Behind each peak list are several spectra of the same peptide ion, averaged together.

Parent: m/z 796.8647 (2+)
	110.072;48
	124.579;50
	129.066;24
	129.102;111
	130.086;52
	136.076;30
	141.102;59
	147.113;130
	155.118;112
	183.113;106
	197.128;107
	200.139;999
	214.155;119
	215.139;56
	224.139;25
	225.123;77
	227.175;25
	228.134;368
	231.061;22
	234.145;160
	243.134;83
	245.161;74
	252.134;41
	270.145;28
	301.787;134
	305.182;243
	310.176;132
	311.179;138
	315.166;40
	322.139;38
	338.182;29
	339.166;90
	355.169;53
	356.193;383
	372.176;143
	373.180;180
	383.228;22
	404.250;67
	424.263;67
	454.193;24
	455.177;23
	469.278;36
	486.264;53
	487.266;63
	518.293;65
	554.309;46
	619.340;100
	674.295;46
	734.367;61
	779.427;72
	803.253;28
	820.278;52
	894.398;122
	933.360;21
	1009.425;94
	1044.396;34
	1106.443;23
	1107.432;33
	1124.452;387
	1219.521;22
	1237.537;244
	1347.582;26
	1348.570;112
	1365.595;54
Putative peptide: NIQLN[Deamidated]DC[Carbamidomethyl]DTNVASK
Reliability: 0.99
Mods: deamidation on N5 and carbamidomethylation on C7
Share of listed intensity explained: 63%
Source protein: Type-1 fimbrial protein, A chain (fimA, P04128)
Protein positions: 78-91
Organism: Escherichia coli
Order not shown by the fragments: N1-I2
Peak annotations:
y1+ 147.113
y2+ 234.145
y3+ 305.182
y4+ 404.250
y5+ 518.293
y6+ 619.340
y7+ 734.367
y8+ 894.398
y9+ 1009.425
y10+ 1124.452
y11+ 1237.537
y12+ 1365.595
b2+ 228.134
b3+ 356.193
b4+ 469.278
y1-H2O+ 129.102
y1-NH3+ 130.086
y10-H2O+ 1106.443
y10-NH3+ 1107.432
y11-H2O+ 1219.521
y12-H2O+ 1347.582
y12-NH3+ 1348.570
y12-H2O++ 674.295
b3-H2O+ 338.182
b3-NH3+ 339.166
a2+ 200.139
int N[Deamidated]D 231.061
int TNV 315.166

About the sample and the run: The sample material stems from Escherichia coli. The method of fragmentation was HCD.